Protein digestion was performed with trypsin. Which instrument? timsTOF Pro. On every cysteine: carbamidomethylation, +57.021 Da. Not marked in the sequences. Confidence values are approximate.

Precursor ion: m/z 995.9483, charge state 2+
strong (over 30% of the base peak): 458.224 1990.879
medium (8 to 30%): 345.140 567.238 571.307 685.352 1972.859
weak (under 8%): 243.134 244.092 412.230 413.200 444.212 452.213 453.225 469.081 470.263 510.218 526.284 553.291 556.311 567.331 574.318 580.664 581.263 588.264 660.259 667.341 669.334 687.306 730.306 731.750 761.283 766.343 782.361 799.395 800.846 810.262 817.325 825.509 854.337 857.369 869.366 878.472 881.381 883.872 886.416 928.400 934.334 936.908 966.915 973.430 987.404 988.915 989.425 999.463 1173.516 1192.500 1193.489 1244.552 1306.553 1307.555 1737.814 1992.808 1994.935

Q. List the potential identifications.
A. TNEIINNSNNFYDSMSK - 90%

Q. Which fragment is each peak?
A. 452.213 y4, 567.238 y5, 730.306 y6, 1192.500 y10, 1306.553 y11, 345.140 b3, 458.224 b4, 571.307 b5, 685.352 b6, 799.395 b7, 886.416 b8, 936.908 y16-NH3++, 553.291 b5-H2O, 667.341 b6-H2O, 782.361 b7-NH3, 1244.552 b11-NH3, 1990.879 prec, 470.263 internal-NEII, 1307.555 y11 13C

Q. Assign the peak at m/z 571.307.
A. mz=571.307; ion=b5; description=the first 5 residues (TNEII), charge 1+

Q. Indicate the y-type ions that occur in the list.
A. y4, y5, y6, y10 and y11.

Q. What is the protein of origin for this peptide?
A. Saccharolysin (PRD1, P25375), residues 54 to 70.

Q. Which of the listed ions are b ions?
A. b3, b4, b5, b6, b7 and b8.